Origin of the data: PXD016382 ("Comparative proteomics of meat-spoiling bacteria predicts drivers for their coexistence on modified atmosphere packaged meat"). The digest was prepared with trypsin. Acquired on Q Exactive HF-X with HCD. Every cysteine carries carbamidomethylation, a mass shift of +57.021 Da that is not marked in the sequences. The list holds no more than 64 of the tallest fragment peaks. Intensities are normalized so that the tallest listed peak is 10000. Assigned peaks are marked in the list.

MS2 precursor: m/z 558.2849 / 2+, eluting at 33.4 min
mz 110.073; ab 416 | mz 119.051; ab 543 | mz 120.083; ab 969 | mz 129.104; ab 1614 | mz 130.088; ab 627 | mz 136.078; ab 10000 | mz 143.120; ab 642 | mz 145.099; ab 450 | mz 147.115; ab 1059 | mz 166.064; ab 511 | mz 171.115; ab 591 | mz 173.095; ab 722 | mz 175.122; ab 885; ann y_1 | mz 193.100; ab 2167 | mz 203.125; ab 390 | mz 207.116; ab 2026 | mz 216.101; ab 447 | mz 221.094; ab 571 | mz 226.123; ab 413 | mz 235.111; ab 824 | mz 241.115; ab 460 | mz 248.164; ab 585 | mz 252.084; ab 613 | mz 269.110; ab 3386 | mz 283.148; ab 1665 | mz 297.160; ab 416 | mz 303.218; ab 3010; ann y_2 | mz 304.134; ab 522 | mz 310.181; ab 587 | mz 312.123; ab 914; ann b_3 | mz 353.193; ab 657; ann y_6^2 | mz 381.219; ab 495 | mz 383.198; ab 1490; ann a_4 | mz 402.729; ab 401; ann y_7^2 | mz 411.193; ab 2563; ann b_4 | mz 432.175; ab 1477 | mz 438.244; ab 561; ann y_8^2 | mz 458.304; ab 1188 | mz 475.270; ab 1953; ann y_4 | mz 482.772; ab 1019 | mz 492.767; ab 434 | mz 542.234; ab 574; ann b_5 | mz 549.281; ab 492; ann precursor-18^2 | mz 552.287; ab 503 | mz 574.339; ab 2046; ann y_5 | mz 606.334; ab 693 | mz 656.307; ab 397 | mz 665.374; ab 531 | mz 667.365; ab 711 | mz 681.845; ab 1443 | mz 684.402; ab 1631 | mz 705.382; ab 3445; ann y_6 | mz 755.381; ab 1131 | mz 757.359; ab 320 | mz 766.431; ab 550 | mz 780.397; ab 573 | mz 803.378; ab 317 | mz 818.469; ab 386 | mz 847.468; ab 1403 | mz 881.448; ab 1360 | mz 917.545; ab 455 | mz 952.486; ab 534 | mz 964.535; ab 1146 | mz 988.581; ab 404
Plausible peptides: {"(pyro)-QEAVMVGDKR": "90%", "MHYPEPITK": "5%"}
Another sequence also explains some of the peaks.
Mods: cyclisation to pyroglutamate on the N-terminus
Calculated mass: 1114.5441 Da
Backbone bonds with an ion: 7 of 9
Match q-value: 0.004
From protein: Lipid II isoglutaminyl synthase (glutamine-hydrolyzing) subunit MurT (murT, A0A1D2LSK5)
Position in protein: 307-316
Precursor neutral mass: 1114.555 Da
Probable co-eluting peptide: YATDINYGAK (2+, m/z 558.28): y_1 147.115, b_2 235.111, y_5 552.287, y_6 665.374, y_7 780.397, y_8 881.448, y_9 952.486